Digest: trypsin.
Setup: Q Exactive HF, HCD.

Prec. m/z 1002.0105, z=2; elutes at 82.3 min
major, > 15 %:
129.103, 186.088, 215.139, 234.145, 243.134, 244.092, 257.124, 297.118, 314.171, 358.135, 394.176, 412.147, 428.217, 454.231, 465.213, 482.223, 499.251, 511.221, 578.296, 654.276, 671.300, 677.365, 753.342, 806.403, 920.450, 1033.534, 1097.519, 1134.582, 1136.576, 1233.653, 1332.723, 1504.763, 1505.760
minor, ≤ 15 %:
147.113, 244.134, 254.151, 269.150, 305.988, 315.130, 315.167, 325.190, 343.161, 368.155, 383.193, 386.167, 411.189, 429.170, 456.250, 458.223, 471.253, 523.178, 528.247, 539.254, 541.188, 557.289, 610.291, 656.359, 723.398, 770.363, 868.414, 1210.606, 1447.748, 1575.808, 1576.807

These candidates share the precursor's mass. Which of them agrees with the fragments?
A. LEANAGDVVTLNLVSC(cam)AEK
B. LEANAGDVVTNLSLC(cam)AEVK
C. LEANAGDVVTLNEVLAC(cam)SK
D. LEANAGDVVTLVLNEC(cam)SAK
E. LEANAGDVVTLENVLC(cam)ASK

Answer: C
Looking at matched b and y ions, we get 16 for A, 15 for B, 21 for C, 16 for D and 19 for E.

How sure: 99%
Peak annotations: 129.10 is y1-H2O, 147.11 is y1, 186.09 is AN internal, 215.14 is a2, 234.15 is y2, 243.13 is b2, 244.09 is NE internal, 257.12 is ANA internal, 297.12 is EAN-H2O internal, 314.17 is b3, 315.13 is EAN internal, 343.16 is NEV internal, 358.14 is NAGD internal, 386.17 is EANA internal, 394.18 is y3, 411.19 is b4-NH3, 428.22 is b4, 458.22 is TLNE internal, 465.21 is y4, 471.25 is a5, 482.22 is b5-NH3, 499.25 is b5, 578.30 is y5, 654.28 is b7-NH3, 671.30 is b7, 677.37 is y6, 753.34 is b8-NH3, 770.36 is b8, 806.40 is y7, 920.45 is y8, 1033.53 is y9, 1134.58 is y10, 1233.65 is y11, 1332.72 is y12, 1447.75 is y13, 1504.76 is y14, 1505.76 is y14 M+1, 1575.81 is y15, 1576.81 is y15 M+1